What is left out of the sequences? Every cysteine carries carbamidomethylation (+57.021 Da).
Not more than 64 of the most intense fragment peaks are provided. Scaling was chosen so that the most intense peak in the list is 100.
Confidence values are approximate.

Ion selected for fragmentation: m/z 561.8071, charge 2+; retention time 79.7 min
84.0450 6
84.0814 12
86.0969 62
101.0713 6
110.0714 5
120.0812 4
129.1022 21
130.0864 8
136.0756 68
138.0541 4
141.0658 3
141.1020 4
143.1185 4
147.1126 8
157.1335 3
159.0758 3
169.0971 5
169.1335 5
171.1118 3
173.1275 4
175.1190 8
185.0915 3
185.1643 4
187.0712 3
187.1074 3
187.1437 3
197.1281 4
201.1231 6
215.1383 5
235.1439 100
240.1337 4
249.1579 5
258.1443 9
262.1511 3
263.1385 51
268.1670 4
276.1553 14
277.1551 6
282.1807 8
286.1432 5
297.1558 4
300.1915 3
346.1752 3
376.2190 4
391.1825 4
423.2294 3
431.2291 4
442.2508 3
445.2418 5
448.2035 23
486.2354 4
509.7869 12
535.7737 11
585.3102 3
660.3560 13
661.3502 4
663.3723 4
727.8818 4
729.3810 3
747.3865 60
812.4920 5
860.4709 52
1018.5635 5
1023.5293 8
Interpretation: VYISVLGDEK
Confidence: 99%
Mass error: +2.5 ppm; Intensity explained: 79%; Cleavages seen: 8 of 9; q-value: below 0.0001; Protein: Ribosome-binding factor A (rbfA, A0ABM5LWF5); Location: 48-57; Protein's organism: Bacillus atrophaeus; Measured neutral mass: 1121.600 Da; Order not shown by the fragments: V5-L6
Annotated peaks:
84.0450 6 immonium E-H2O
84.0814 12 immonium K-NH3
86.0969 62 immonium L/I
101.0713 6 none
110.0714 5 none
120.0812 4 none
129.1022 21 y1-H2O
130.0864 8 y1-NH3
136.0756 68 immonium Y
138.0541 4 none
141.0658 3 none
141.1020 4 none
143.1185 4 internal LG-CO
147.1126 8 y1
157.1335 3 none
159.0758 3 none
169.0971 5 internal SV-H2O
169.1335 5 none
171.1118 3 internal LG
173.1275 4 internal IS-CO
175.1190 8 none
185.0915 3 none
185.1643 4 none
187.0712 3 none
187.1074 3 internal SV
187.1437 3 none
197.1281 4 none
201.1231 6 internal IS
215.1383 5 none
235.1439 100 a2
240.1337 4 none
249.1579 5 internal YI-CO
258.1443 9 y2-H2O
262.1511 3 none
263.1385 51 b2
268.1670 4 none
276.1553 14 y2
277.1551 6 internal YI
282.1807 8 internal ISV-H2O
286.1432 5 none
297.1558 4 none
300.1915 3 internal ISV
346.1752 3 none
376.2190 4 b3
391.1825 4 y3
423.2294 3 none
431.2291 4 none
442.2508 3 none
445.2418 5 b4-H2O
448.2035 23 y4
486.2354 4 none
509.7869 12 none
535.7737 11 none
585.3102 3 none
660.3560 13 y6
661.3502 4 none
663.3723 4 none
727.8818 4 none
729.3810 3 y7-H2O
747.3865 60 y7
812.4920 5 none
860.4709 52 y8
1018.5635 5 none
1023.5293 8 y9

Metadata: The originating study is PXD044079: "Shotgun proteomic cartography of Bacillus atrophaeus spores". Taxonomy: Bacillus atrophaeus ATCC 9372. The sample: strain: ATCC 9372; material: spores; extract: SDS-PAGE single band, trypsin digest. Digest: trypsin. The data come from Q Exactive HF.